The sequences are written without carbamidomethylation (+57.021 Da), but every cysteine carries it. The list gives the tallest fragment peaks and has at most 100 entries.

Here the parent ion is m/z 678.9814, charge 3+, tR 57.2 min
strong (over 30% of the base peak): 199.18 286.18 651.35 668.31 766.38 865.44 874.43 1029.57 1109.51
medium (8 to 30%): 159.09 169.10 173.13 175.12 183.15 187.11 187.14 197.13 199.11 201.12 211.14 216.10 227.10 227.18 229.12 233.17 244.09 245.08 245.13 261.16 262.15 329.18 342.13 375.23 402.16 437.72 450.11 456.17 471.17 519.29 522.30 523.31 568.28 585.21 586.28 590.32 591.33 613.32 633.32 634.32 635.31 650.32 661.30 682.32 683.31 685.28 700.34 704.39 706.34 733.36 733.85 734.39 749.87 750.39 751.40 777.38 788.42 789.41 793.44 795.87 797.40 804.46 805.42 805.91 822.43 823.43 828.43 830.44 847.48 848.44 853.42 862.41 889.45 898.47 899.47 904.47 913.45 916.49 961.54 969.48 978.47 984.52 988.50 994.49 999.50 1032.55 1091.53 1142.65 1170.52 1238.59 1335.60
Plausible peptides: {"GTQDALNPEDEVDEFLSR": "firm"}
Molecular formula: C85H131N23O35
Error: +2.2 ppm
Cleavages seen: 12 of 17
Source protein: Adenylate cyclase type 6 (ADCY6, O43306)
Position in protein: 613-630
Protein's organism: Homo sapiens
Residues the ladder does not order: G1-D4, A5-L6, P8-E9
Fragment annotation: {"y1": 175.12, "y2-NH3": 245.13, "y2": 262.15, "internal PED": 342.13, "y3": 375.23, "b4": 402.16, "b5-NH3": 456.17, "y4": 522.30, "b6-H2O": 568.28, "b6": 586.28, "y5-NH3": 634.32, "y5": 651.35, "y11++": 668.31, "b7-H2O": 682.32, "b7-NH3": 683.31, "y6": 766.38, "y7": 865.44, "y8": 994.49, "y9": 1109.51, "y11": 1335.60}

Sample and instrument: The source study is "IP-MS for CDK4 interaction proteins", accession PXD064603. Taxonomy: Homo sapiens. Sample details: strain: HEK-293T; material: cells; genotype: Flag-CDK4 overexpression; treatment: anti-Flag immunoprecipitation; time: 48 h after transfection; extract: Flag M2-agarose pull-down, SDS-PAGE. enzyme=trypsin. Note that the data were acquired on Orbitrap Fusion Lumos with HCD fragmentation.